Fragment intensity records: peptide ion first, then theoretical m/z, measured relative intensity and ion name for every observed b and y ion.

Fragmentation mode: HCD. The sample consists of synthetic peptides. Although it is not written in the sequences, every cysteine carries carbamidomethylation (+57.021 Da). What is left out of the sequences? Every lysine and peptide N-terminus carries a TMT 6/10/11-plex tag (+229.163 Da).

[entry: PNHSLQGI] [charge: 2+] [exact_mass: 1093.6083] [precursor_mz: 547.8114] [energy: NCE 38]
idx	mz	rel. int.	label
1	132.102	90	y1
2	189.123	40	y2
3	317.182	50	y3
4	333.182	999	b4 2+
5	389.724	140	b5 2+
6	441.266	280	b2
7	453.753	170	b6 2+
8	482.264	80	b7 2+
9	578.325	280	b3
10	665.357	340	b4
11	778.441	180	b5
12	906.500	20	b6
13	963.521	10	b7

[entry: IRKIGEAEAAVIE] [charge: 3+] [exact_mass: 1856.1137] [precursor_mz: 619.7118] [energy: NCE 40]
idx	mz	rel. int.	label
1	148.060	190	y1
2	261.145	170	y2
3	343.254	10	b1
4	485.352	10	b4 2+
5	499.355	10	b2
6	578.384	90	b6 2+
7	613.903	70	b7 2+
8	678.424	769	b8 2+
9	713.943	999	b9 2+
10	749.461	779	b10 2+
11	798.995	100	b11 2+

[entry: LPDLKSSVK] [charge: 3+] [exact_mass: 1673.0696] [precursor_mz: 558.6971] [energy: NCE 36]
idx	mz	rel. int.	label
1	343.254	440	b1
2	376.276	90	y1
3	475.344	30	y2
4	503.837	40	y5 2+
5	513.342	50	b5 2+
6	555.334	290	b3
7	556.858	20	b6 2+
8	560.379	689	y6 2+
9	562.376	50	y3
10	600.374	40	b7 2+
11	617.892	30	y7 2+
12	649.408	110	y4
13	649.908	30	b8 2+
14	666.419	999	y8 2+
15	668.418	20	b4